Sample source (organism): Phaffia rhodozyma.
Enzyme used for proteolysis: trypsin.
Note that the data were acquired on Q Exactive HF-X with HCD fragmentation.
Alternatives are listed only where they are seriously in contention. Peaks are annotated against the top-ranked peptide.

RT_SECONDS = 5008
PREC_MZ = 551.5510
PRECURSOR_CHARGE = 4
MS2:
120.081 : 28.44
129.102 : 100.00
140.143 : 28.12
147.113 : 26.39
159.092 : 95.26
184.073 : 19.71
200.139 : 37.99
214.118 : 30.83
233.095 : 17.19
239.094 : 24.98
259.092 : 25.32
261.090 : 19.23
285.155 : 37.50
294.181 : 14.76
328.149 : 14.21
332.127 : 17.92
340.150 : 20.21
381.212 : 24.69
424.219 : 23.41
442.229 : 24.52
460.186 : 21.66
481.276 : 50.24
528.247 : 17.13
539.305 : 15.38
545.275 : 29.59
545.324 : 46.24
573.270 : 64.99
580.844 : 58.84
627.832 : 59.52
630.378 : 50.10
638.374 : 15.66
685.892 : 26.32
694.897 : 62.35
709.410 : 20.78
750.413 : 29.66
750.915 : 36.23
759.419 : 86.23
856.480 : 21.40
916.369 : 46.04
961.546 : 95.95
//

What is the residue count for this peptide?
Length: 19 residues.

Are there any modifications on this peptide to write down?
Yes. Present: a diglycine remnant of ubiquitin on K14.

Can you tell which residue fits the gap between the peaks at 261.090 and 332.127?
The gap is 71.037, which matches alanine (A), residue mass 71.037.

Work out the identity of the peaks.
[(147.113, "y1 +K"), (294.181, "y2 +F"), (381.212, "y3 +S"), (961.546, "y7"), (481.276, "y7²⁺"), (545.324, "y8²⁺ +K"), (580.844, "y9²⁺ +A"), (630.378, "y10²⁺ +V"), (694.897, "y11²⁺ +E"), (759.419, "y12²⁺ +E"), (261.090, "b2 +ME"), (332.127, "b3 +A"), (460.186, "b5 +AG"), (573.270, "b6 +L"), (129.102, "y1-H2O"), (685.892, "y11-H2O²⁺"), (750.413, "y12-H2O²⁺"), (233.095, "a2"), (545.275, "a6"), (200.139, "internal AK"), (259.092, "internal EE"), (120.081, "imm F"), (750.915, "y12-H2O²⁺+i")]

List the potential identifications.
MEAAGLIEEVAKPK(gg)QISFK
Match probability: 99%

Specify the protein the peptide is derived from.
ATP binding cassette (ABC, J7HHH9), residues 359 to 377; it is shared, with other genes numbering 1.